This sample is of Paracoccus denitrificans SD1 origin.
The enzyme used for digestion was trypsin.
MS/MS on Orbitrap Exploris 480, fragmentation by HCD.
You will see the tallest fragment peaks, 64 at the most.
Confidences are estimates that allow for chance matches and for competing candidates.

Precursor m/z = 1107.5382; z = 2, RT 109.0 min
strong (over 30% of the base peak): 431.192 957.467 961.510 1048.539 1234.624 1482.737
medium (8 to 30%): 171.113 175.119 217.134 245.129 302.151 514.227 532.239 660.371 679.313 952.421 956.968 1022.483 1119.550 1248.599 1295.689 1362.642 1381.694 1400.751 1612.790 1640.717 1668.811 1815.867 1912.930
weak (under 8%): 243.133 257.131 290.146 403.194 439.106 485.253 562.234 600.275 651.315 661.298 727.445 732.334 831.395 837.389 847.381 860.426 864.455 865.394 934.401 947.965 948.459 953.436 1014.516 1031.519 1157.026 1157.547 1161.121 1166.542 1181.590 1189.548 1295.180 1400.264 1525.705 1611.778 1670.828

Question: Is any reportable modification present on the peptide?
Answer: No, there is none to report.

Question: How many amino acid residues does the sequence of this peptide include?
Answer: Peptide length = 20 residues.

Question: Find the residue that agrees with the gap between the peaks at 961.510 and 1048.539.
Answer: Difference 87.029, in line with serine (S) (residue mass 87.032).

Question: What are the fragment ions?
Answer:
  175.119 y1+
  290.146 y2+
  660.371 y6+
  864.455 y8+
  961.510 y9+
  1048.539 y10+
  1234.624 y11+
  1381.694 y12+
  1482.737 y13+
  1611.778 y14+
  1668.811 y15+
  1815.867 y16+
  1912.930 y17+
  956.968 y17++
  1022.483 y18++
  171.113 b2+
  302.151 b3+
  732.334 b7+
  1166.542 b10+
  1031.519 y10-NH3+
  947.965 y17-H2O++
  948.459 y17-NH3++
  217.134 int(PF-CO)
  245.129 int(PF)
  431.192 int(PFGE)
  532.239 int(PFGET)
  679.313 int(PFGETF)
  957.467 y17++ isotope
  1612.790 y14+ isotope

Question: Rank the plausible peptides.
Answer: AVMPFGETFWSPGFGSLIDR (confident, 99%)

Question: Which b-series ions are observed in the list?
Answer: b2, b3, b7 and b10.